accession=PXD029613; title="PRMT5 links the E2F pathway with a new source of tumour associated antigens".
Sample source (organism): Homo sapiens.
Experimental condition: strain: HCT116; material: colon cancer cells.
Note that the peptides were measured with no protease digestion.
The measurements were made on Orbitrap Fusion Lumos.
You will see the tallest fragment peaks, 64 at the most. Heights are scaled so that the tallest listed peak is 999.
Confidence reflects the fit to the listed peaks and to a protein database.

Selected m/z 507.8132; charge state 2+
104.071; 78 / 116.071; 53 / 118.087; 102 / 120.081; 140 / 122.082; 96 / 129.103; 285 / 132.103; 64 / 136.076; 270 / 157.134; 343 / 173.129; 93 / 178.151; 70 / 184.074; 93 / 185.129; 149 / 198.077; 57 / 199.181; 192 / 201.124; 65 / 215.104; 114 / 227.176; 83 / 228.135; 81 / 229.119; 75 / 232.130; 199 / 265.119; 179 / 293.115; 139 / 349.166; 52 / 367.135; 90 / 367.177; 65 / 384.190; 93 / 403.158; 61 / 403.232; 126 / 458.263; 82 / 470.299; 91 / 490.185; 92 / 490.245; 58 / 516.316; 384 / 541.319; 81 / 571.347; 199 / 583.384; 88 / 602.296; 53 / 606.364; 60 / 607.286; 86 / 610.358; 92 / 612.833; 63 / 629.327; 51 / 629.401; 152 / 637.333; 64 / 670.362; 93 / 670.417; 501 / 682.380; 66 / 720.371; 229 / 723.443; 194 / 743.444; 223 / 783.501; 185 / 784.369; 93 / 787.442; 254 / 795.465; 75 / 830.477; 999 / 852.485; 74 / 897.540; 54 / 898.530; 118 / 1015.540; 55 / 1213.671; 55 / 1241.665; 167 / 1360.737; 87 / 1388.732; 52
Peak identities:
y1 +V 118.09
y2 +N 232.13
b2 +SL 201.12
b4 +KE 458.26
b5 +I 571.35
b6 +V 670.42
b7 +I 783.50
b8 +N 897.54
y2-NH3 215.10
a2 173.13
Candidates: {"SLKEIVINV": 0.99}
Modified residues: none | Calculated mass: 1013.6121 Da | Intensity explained: 18% | Cleavages seen: 6 of 8 | Species: Homo sapiens | Neutral mass: 1013.612 Da